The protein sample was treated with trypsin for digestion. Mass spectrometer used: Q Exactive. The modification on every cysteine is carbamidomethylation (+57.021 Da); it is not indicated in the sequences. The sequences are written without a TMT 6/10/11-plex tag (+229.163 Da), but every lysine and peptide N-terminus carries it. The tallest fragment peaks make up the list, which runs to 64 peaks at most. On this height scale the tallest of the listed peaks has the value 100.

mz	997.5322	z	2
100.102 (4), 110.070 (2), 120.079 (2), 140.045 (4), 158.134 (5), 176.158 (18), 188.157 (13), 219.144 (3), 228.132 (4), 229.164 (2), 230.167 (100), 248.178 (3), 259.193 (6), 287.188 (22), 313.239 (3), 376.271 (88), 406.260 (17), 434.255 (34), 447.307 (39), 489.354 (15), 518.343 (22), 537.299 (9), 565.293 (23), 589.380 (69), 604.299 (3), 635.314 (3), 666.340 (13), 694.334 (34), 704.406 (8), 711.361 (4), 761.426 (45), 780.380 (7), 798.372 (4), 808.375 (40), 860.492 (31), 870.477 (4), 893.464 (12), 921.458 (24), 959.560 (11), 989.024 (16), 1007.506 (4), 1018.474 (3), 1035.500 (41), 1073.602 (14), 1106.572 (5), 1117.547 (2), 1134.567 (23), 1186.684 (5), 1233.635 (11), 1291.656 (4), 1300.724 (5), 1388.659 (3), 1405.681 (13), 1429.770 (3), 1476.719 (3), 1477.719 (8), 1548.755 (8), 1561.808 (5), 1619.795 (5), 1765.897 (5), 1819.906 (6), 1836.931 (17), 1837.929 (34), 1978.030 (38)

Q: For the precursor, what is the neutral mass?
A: 1993.050 Da, where the mass equals 2 times (m/z − 1.00728).

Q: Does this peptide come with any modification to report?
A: No.

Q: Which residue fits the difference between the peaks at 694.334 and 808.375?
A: The gap equals 114.041 and corresponds to asparagine (N), which has a residue mass of 114.043.

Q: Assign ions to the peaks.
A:
120.079: imm(F)
228.132: internal NL
230.167: cleaved tag
259.193: a1
287.188: b1
376.271: y1
406.260: a2
434.255: b2
447.307: y2
518.343: y3
537.299: a3
565.293: b3
589.380: y4
666.340: a4
694.334: b4
704.406: y5
761.426: y6
780.380: a5
808.375: b5
860.492: y7
893.464: a6
921.458: b6
959.560: y8
989.024: prec-NH3(2+)
1007.506: a7
1018.474: b7-NH3
1035.500: b7
1073.602: y9
1106.572: a8
1117.547: b8-NH3
1134.567: b8
1186.684: y10
1233.635: b9
1300.724: y11
1388.659: b11-NH3
1405.681: b11
1429.770: y12
1476.719: b12

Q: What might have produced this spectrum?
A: GFMENLNVVGDAAAK
Confidence in the match: almost certain
Could also be: none found

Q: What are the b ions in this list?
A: b1, b2, b3, b4, b5, b6, b7, b8, b9, b11 and b12.